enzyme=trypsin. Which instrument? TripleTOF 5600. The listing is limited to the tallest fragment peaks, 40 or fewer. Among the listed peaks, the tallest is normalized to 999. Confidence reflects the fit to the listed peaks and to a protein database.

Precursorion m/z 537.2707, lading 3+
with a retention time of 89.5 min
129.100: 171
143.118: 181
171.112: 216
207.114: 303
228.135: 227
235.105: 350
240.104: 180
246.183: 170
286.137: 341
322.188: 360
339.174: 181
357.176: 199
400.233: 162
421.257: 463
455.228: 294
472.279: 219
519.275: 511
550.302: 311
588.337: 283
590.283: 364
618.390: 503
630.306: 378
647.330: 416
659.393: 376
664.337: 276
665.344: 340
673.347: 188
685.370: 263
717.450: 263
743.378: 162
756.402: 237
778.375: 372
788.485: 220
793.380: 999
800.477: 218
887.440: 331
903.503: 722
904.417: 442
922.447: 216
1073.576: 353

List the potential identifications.
#1 AYVQQVQENEVFR, 0.99

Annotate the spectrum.
322.188 [y2]; 421.257 [y3]; 550.302 [y4]; 664.337 [y5]; 793.380 [y6]; 235.105 [b2]; 590.283 [b5]; 904.417 [y7-NH3]; 630.306 [y10-NH3²⁺]; 207.114 [a2]; 357.176 [VQE internal]

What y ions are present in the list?
y2, y3, y4, y5 and y6.